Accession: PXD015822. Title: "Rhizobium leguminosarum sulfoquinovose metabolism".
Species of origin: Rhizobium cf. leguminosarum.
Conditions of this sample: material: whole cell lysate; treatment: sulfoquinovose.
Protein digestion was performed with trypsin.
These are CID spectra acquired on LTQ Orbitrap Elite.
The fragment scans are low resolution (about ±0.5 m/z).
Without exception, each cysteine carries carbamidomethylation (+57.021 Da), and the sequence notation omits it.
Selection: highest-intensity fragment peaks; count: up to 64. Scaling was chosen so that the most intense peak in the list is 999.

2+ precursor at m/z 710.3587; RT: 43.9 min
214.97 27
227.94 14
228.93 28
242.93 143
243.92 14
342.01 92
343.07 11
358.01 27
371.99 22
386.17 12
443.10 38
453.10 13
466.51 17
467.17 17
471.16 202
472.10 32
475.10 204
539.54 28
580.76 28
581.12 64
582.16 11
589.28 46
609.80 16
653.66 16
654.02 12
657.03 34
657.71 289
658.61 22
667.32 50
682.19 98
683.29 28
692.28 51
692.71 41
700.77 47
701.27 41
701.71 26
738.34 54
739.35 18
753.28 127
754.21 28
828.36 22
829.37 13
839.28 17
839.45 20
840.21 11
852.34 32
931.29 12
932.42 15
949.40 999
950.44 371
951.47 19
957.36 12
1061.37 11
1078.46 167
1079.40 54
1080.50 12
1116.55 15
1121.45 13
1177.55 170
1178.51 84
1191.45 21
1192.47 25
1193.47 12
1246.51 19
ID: IEVEPVATNYER (secure)
Mods: none; Measured neutral mass: 1418.703 Da
Peaks accounted for: {"y8": 949.40, "y8 iso1": 950.44, "y8 2+": 475.10, "b4": 471.16, "y10": 1177.55, "y9": 1078.46, "b2": 242.93, "y6": 753.28, "y5": 682.19, "b3": 342.01, "y10 iso1": 1178.51, "y4": 581.12, "b7": 738.34, "y9 iso1": 1079.40, "b6": 667.32, "y10 2+": 589.28, "prec-H2O 2+": 701.27, "a4": 443.10, "b4 iso1": 472.10, "y7": 852.34, "y5 iso1": 683.29, "y6 iso1": 754.21, "a2": 214.97, "b7 iso1": 739.35, "y3": 467.17, "y4 iso1": 582.16}